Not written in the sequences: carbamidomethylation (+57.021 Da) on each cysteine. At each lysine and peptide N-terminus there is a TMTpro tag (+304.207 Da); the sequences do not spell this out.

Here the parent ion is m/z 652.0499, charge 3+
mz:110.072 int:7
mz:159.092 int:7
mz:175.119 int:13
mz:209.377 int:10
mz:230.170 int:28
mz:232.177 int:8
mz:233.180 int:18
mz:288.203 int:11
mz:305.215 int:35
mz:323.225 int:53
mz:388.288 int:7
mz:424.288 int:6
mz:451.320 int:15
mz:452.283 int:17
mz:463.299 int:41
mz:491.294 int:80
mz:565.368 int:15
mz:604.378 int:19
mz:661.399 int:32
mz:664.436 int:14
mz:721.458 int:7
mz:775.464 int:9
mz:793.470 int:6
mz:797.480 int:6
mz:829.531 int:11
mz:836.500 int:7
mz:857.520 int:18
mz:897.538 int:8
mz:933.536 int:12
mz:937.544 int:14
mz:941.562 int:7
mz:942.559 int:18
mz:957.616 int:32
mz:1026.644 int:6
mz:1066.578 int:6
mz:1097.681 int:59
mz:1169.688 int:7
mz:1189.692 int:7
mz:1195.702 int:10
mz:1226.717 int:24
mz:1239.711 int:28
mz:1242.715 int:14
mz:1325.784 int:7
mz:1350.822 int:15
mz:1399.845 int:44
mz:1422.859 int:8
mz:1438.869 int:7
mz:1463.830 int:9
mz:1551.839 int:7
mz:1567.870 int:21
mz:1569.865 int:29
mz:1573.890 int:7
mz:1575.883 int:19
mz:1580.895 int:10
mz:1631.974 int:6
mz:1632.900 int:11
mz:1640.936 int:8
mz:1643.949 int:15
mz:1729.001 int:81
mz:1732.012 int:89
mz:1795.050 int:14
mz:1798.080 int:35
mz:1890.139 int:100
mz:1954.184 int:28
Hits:
- FLVGPDGKPLM[Oxidation]R - 0.90
PTMs: oxidation on M11; Chemical formula: C77[13C]14H150N18[15N]4O22S; Theoretical neutral mass: 1953.1367 Da; Precursor error: -4.5 ppm; Bond coverage: 7 of 11; Protein's organism: Python bivittatus; Order not fixed by the main ion series: P5-D6, G7-K8, P9-M11
Peak annotations:
mz,ion
175.119,y(1)
305.215,intact tag
424.288,a(1)
452.283,b(1)
565.368,b(2)
664.436,b(3)
721.458,b(4)
933.536,b(6)
957.616,y(6)-CH4SO
1226.717,y(9)-CH4SO
1325.784,y(10)-CH4SO
1422.859,b(8)
1438.869,y(11)-CH4SO

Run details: The sample comes from Python bivittatus. Recorded for this sample: material: heart ventricle tissue; mixed: pooled feeding timepoints (TMT multiplex). Digestion of the proteins employed trypsin. Source instrument: Q Exactive HF-X. Fragments with a clear isotope pattern were recalculated as singly charged ions.